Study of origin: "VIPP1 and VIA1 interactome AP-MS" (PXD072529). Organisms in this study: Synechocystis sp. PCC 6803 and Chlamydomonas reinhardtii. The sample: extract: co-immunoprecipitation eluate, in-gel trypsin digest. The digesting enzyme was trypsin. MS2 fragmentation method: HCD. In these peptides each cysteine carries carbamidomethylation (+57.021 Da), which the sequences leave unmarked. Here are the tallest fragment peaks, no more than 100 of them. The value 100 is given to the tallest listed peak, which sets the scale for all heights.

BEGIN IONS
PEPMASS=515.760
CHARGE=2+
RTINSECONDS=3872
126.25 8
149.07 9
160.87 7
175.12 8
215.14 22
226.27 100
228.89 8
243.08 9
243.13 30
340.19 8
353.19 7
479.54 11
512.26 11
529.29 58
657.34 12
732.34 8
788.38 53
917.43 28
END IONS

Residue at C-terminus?
That is arginine (R).

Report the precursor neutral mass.
A neutral mass of 1029.505 Da follows from (m/z − 1.00728) × 2.

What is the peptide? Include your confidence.
IEMQPWAR (confident, 99%)

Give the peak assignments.
175.12: y1
215.14: a2
243.13: b2
512.26: y4-NH3
529.29: y4
657.34: y5
788.38: y6
917.43: y7

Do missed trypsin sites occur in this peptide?
Count: 0.

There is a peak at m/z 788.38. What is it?
The ion at m/z 788.38 is y6, corresponding to the last 6 residues (MQPWAR), charge 1+.

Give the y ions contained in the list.
y1, y4, y5, y6 and y7.